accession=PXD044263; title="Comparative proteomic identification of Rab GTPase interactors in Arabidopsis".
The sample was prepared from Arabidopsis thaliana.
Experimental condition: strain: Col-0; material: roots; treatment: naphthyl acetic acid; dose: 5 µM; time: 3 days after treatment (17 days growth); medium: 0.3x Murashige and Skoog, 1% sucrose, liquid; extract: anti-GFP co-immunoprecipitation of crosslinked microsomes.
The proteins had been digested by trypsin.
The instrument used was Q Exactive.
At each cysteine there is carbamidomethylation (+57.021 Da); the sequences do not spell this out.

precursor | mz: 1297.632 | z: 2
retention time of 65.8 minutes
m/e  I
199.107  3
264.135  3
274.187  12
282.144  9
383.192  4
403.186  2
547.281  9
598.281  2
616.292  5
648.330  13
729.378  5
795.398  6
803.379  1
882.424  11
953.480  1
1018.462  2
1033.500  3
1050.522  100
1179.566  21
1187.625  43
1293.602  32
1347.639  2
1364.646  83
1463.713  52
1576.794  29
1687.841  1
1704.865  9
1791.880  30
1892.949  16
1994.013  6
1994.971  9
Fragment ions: 199.107 -> int PT, 274.187 -> y2, 403.186 -> b4, 547.281 -> y5, 616.292 -> int PTTTSQ, 648.330 -> y6, 795.398 -> y7, 803.379 -> b8, 882.424 -> y8, 953.480 -> y9, 1018.462 -> b10, 1033.500 -> y10-NH3, 1050.522 -> y10, 1179.566 -> y11, 1293.602 -> y12, 1347.639 -> y13-NH3, 1364.646 -> y13, 1463.713 -> y14, 1576.794 -> y15, 1687.841 -> y16-NH3, 1704.865 -> y16, 1791.880 -> y17, 1892.949 -> y18, 1994.013 -> y19
Proposed peptide: LSSDPTTTSQLVANEPASFTGSEVR (0.99)
Modified residues: none
Theoretical neutral mass: 2593.2508 Da
Share of listed intensity explained: 86%
Bonds covered: 17 of 24
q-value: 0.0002
Measured neutral mass: 2593.249 Da